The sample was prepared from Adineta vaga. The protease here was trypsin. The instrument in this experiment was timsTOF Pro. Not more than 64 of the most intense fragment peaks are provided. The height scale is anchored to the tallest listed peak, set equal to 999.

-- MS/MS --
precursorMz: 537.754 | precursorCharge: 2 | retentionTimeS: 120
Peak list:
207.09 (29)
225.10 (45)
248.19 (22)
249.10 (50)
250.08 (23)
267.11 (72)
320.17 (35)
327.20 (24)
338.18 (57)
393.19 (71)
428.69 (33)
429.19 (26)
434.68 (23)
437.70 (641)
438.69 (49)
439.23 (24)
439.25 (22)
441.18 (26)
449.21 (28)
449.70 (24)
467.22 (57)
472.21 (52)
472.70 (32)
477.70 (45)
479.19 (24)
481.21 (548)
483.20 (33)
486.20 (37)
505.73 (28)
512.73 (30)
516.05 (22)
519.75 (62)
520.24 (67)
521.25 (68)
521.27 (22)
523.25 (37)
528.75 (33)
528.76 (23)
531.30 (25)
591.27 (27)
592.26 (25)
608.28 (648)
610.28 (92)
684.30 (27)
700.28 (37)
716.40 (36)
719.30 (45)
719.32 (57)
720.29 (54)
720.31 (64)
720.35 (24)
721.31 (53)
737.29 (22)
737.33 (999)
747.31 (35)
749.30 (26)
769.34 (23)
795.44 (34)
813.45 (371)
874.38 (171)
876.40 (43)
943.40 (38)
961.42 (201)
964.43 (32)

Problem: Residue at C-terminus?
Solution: R, arginine.

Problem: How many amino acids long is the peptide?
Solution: Number of residues: 9.

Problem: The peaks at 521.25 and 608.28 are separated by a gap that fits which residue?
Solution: The gap equals 87.03 and corresponds to serine (S), which has a residue mass of 87.03.

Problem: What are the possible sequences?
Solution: ISHESQSMR (prob. 99%)

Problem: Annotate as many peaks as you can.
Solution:
  393.19 y3
  521.25 y4
  608.28 y5
  737.33 y6
  874.38 y7
  437.70 y7^2+
  961.42 y8
  481.21 y8^2+
  338.18 b3
  467.22 b4
  769.34 b7
  719.32 y6-H2O
  720.29 y6-NH3
  428.69 y7-H2O^2+
  429.19 y7-NH3^2+
  943.40 y8-H2O
  472.21 y8-H2O^2+
  472.70 y8-NH3^2+
  320.17 b3-H2O
  449.21 b4-H2O
  439.23 a4
  528.75 p-H2O^2+
  225.10 SH internal
  249.10 HE-H2O internal
  267.11 HE internal